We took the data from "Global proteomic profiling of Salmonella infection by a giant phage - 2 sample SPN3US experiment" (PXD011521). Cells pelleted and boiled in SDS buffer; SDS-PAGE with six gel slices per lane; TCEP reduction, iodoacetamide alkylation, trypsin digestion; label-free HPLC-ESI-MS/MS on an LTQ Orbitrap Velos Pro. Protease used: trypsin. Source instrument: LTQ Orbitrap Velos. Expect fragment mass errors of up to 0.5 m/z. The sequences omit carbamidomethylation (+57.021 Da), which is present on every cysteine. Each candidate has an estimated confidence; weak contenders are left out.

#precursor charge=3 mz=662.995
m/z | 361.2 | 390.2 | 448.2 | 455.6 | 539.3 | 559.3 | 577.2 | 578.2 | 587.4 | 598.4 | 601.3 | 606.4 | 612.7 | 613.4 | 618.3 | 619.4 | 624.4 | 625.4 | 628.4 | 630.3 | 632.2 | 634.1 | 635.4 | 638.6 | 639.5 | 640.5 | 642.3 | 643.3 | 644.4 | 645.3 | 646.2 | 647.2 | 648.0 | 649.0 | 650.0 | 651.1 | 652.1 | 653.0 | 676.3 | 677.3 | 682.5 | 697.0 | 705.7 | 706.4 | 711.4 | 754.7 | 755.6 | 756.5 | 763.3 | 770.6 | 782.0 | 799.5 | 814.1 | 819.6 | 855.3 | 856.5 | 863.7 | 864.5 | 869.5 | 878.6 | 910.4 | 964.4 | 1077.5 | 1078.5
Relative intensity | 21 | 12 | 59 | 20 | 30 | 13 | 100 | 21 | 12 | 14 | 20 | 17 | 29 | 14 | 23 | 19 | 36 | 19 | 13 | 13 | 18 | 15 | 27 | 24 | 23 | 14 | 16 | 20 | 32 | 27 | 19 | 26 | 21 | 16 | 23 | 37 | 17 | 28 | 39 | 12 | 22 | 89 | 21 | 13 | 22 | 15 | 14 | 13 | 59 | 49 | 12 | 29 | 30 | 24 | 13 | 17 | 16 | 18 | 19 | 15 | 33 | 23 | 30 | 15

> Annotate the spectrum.
- 361.2: y3
- 390.2: b3
- 448.2: y4
- 539.3: b10 2+
- 559.3: y5-H2O
- 577.2: y5
- 578.2: y5 isotope
- 624.4: b5
- 625.4: b5 isotope
- 676.3: y6
- 677.3: y6 isotope
- 682.5: y13 2+
- 697.0: b13-H2O 2+
- 711.4: b6
- 763.3: y7
- 770.6: b14 2+
- 799.5: y15 2+
- 814.1: b15 2+
- 878.6: b16 2+
- 910.4: y8
- 964.4: b9
- 1077.5: b10
- 1078.5: b10 isotope

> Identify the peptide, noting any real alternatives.
FLESFSGPVIFSVESEGR - 99%

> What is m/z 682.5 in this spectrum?
At m/z 682.5: y13 2+, corresponding to the last 13 residues (SGPVIFSVESEGR), charge 2+.

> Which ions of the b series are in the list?
b3, b5, b6, b9, b10, b14, b15 and b16.